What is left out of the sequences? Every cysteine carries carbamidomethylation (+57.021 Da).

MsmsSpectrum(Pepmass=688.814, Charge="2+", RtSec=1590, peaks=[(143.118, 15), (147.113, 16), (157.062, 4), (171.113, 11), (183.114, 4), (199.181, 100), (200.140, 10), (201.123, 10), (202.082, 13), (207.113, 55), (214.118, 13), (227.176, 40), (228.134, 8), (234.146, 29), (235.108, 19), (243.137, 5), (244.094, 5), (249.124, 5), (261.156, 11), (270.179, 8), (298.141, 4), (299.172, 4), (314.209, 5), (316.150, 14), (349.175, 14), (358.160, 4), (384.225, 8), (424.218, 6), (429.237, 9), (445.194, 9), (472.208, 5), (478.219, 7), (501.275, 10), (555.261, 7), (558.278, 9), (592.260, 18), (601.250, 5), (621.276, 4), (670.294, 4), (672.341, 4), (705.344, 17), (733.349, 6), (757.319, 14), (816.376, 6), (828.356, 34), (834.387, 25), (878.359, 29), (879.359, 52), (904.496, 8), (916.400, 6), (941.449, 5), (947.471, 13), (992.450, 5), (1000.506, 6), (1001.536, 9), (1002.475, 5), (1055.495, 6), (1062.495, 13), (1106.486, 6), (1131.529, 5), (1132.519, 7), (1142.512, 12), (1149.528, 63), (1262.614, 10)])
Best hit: SFSNIASDMYNK
Confidence: very strong, 99%
Modifications: none
Formula: C59H89N15O21S
Monoisotopic mass: 1375.6078 Da
Intensity explained: 21%
Bonds covered: 9 of 11
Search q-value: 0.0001
Stretches of unproven order: S1-F2, S3-N4
Annotation: 147.113 (y1); 261.156 (y2); 424.218 (y3); 555.261 (y4); 670.294 (y5); 757.319 (y6); 828.356 (y7); 941.449 (y8); 1142.512 (y10); 235.108 (b2); 207.113 (a2); 299.172 (internal-NIA)

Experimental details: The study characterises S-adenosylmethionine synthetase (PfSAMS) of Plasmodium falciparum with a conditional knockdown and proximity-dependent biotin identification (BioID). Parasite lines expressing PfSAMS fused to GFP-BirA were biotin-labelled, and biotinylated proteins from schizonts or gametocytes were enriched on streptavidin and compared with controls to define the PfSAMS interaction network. Sample details: organism: Plasmodium falciparum; strain: NF54; extract: streptavidin pull-down of biotinylated proteins; method: nanoLC-MS/MS Orbitrap Exploris 480 DDA positive mode. The proteins were cleaved with trypsin. Ion dissociation was performed by HCD.